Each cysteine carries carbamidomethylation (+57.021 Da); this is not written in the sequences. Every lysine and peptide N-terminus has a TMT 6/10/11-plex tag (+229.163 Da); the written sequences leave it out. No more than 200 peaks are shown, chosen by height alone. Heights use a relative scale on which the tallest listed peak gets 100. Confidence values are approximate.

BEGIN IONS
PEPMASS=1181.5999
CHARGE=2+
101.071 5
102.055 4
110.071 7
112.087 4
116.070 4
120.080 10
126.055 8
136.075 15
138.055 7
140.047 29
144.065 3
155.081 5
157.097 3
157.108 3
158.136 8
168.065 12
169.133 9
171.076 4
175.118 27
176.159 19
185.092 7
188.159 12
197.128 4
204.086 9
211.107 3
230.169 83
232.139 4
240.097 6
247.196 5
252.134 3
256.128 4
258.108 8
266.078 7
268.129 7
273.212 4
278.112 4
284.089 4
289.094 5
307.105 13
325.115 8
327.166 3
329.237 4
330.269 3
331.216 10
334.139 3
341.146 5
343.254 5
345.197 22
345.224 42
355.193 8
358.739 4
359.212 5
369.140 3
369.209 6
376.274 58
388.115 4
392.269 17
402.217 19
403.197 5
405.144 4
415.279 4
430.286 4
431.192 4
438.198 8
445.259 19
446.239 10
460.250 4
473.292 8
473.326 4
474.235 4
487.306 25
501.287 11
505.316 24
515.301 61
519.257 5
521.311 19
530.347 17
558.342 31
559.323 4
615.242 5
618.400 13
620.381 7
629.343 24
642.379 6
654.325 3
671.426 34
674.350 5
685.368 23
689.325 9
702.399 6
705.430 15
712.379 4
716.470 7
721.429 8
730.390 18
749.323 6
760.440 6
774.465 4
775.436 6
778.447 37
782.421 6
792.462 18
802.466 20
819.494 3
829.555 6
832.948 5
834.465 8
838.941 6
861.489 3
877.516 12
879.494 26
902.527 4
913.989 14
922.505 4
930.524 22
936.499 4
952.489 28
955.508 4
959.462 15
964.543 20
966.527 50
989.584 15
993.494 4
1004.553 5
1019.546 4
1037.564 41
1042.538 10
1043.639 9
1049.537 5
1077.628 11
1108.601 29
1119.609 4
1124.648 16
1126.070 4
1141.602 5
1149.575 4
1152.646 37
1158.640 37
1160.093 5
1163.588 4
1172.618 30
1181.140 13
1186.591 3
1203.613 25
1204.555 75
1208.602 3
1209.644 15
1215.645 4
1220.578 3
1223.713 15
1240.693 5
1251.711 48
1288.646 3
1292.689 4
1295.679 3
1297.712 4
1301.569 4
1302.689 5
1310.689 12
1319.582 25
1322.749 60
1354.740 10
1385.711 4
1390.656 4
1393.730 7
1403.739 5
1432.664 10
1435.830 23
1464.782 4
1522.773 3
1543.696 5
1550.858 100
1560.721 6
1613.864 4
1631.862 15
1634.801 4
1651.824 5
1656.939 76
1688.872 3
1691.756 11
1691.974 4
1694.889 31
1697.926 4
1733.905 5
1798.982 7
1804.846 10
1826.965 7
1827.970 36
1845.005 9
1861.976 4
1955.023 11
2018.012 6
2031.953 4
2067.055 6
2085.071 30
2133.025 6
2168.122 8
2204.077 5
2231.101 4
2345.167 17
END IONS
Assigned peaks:
m/z 175.118: y1 +R
m/z 232.139: y2 +G
m/z 345.224: y3 +I
m/z 460.250: y4 +D
m/z 749.323: y6 +CE
m/z 959.462: y8 +PI
m/z 1204.555: y11 +GST
m/z 1319.582: y12 +D
m/z 1432.664: y13 +L
m/z 1560.721: y14 +Q
m/z 1691.756: y15 +M
m/z 1804.846: y16 +L
m/z 331.216: b1 +T
m/z 445.259: b2 +N
m/z 558.342: b3 +I
m/z 671.426: b4 +L
m/z 802.466: b5 +M
m/z 930.524: b6 +Q
m/z 1158.640: b8 +LD
m/z 1215.645: b9 +G
m/z 1302.689: b10 +S
m/z 1403.739: b11 +T
m/z 1613.864: b13 +PI
m/z 157.108: y1-H2O
m/z 1301.569: y12-H2O
m/z 1543.696: y14-NH3
m/z 1141.602: b8-NH3
m/z 1385.711: b11-H2O
m/z 530.347: a3
m/z 902.527: a6
m/z 615.242: int. PICED
m/z 101.071: immonium Q
m/z 102.055: immonium E
m/z 112.087: immonium R-NH3
m/z 230.169: cleaved tag
Possible sequences:
#1 TNILMQLDGSTPICEDIGR (prob. 99%)
Modified residues: only the fixed ones
Chemical formula: C96[13C]4H169N26[15N]O34S2
Theoretical neutral mass: 2361.1871 Da
Bond coverage: 16 of 18

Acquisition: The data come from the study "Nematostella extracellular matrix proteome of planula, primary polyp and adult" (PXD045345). Source species: Nematostella vectensis. Sample details: material: decellularized mesoglea (extracellular matrix). Digestion protease: trypsin. MS instrument: Q Exactive.